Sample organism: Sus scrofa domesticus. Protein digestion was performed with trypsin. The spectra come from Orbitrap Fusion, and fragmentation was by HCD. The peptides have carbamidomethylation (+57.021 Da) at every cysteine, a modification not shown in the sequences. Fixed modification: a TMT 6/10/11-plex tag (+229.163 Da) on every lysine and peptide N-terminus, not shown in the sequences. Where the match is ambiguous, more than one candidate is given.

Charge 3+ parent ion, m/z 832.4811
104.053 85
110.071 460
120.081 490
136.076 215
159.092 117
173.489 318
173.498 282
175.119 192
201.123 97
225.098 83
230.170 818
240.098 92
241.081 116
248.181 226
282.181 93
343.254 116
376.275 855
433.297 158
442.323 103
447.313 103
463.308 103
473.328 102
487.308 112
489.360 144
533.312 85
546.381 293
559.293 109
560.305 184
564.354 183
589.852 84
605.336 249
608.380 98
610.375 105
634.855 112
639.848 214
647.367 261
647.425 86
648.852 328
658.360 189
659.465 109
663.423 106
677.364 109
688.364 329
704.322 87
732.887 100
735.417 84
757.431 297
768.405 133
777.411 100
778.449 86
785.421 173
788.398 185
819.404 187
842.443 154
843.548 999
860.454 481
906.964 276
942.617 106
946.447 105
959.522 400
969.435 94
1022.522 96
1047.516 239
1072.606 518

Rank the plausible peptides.
LVSSEDVLHSWAVPSLGLK
Confidence in the match: 99%
Competing matches: none

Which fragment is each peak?
376.275 -> y1; 489.360 -> y2; 546.381 -> y3; 659.465 -> y4; 843.548 -> y6; 942.617 -> y7; 343.254 -> b1; 442.323 -> b2; 860.454 -> b6; 959.522 -> b7; 1072.606 -> b8; 605.336 -> b9^2+; 648.852 -> b10^2+; 777.411 -> b12^2+; 842.443 -> b6-H2O; 639.848 -> b10-H2O^2+; 732.887 -> b11-H2O^2+; 768.405 -> b12-H2O^2+; 201.123 -> SL internal; 225.098 -> HS internal; 110.071 -> imm H; 159.092 -> imm W; 230.170 -> intact tag

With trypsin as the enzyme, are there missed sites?
Zero missed sites.

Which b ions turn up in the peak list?
b1, b2, b6, b7, b8, b9, b10 and b12.

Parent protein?
Cytochrome c oxidase subunit 2 (MT-CO2, P50667), residues 153 to 171; it is shared, with other genes numbering 2.

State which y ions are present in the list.
y1, y2, y3, y4, y6 and y7.